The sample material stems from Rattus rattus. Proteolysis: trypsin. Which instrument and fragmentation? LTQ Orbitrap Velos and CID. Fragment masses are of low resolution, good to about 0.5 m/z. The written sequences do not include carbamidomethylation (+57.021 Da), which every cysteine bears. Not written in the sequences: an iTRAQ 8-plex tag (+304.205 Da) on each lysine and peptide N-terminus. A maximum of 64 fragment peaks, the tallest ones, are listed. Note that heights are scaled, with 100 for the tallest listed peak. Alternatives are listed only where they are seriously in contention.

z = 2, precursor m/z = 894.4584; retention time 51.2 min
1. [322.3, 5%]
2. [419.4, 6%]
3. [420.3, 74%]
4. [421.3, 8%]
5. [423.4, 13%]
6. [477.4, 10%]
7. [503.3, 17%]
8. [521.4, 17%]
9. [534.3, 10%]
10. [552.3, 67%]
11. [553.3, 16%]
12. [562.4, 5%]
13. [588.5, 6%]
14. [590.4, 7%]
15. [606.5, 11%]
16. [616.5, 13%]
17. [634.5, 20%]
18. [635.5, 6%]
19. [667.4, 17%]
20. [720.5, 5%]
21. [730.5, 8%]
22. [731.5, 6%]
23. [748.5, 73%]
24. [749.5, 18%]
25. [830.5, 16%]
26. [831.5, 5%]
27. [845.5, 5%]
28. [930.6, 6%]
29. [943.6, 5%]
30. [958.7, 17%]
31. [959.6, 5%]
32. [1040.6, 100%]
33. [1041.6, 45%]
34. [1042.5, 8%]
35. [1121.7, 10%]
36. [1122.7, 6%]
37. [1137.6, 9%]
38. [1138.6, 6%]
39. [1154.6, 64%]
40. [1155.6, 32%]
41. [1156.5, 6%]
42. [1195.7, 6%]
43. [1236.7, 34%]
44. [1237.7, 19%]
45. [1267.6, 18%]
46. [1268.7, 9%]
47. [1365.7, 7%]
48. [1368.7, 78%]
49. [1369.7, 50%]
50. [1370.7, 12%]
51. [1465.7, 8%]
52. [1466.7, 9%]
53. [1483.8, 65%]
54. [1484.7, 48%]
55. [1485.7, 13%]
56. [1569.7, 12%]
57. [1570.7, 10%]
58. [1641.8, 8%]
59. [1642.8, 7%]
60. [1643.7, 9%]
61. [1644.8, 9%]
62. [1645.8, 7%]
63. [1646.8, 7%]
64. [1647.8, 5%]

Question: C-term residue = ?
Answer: R, that is, arginine.

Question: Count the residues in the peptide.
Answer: Number of residues: 12.

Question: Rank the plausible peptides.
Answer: DTINPLYDETFR 99%

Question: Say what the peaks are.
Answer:
  322.3 y2
  420.3 b1
  421.3 b1 isotope
  423.4 y3
  503.3 b2-H2O
  521.4 b2
  534.3 y4-H2O
  552.3 y4
  553.3 y4 isotope
  606.5 a3
  616.5 b3-H2O
  634.5 b3
  635.5 b3 isotope
  667.4 y5
  720.5 a4
  730.5 b4-H2O
  748.5 b4
  749.5 b4 isotope
  830.5 y6
  831.5 y6 isotope
  845.5 b5
  930.6 a6
  943.6 y7
  958.7 b6
  959.6 b6 isotope
  1040.6 y8
  1041.6 y8 isotope
  1121.7 b7
  1122.7 b7 isotope
  1137.6 y9-NH3
  1138.6 y9-NH3 isotope
  1154.6 y9
  1155.6 y9 isotope
  1236.7 b8
  1237.7 b8 isotope
  1267.6 y10
  1268.7 y10 isotope
  1365.7 b9
  1368.7 y11
  1369.7 y11 isotope
  1466.7 b10

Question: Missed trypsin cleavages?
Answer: There are none.